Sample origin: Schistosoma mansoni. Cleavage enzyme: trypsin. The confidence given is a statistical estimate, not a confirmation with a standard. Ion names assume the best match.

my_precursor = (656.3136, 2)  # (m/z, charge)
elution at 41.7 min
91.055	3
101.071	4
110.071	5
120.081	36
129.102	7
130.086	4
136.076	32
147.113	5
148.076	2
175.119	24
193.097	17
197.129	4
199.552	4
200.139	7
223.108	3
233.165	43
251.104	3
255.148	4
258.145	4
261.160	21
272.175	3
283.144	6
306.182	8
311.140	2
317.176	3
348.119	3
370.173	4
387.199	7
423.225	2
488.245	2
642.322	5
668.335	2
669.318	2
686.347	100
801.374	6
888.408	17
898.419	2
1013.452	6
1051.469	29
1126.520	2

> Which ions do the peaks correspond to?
[(175.119, "y1"), (387.199, "y3"), (488.245, "y4"), (686.347, "y6"), (801.374, "y7"), (888.408, "y8"), (1051.469, "y9"), (261.160, "b2"), (370.173, "y3-NH3"), (668.335, "y6-H2O"), (669.318, "y6-NH3"), (233.165, "a2"), (223.108, "internal YS-CO"), (251.104, "internal YS"), (283.144, "internal FY-CO"), (311.140, "internal FY"), (120.081, "F immonium"), (136.076, "Y immonium")]

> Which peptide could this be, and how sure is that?
LFYSDPTTPDR
Reliability: 99%
Also possible: n/a

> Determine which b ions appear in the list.
b2.

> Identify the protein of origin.
Laminin beta chain-related (A0A5K4ERY9), residues 1080 to 1090 (not unique: other genes encoding it, 1).

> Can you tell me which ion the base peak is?
Ion: y6. m/z: 686.347. Corresponds to the last 6 residues (PTTPDR), charge 1+.

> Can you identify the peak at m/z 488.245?
The ion y4 gives the peak at m/z 488.245; it corresponds to the last 4 residues (TPDR), charge 1+.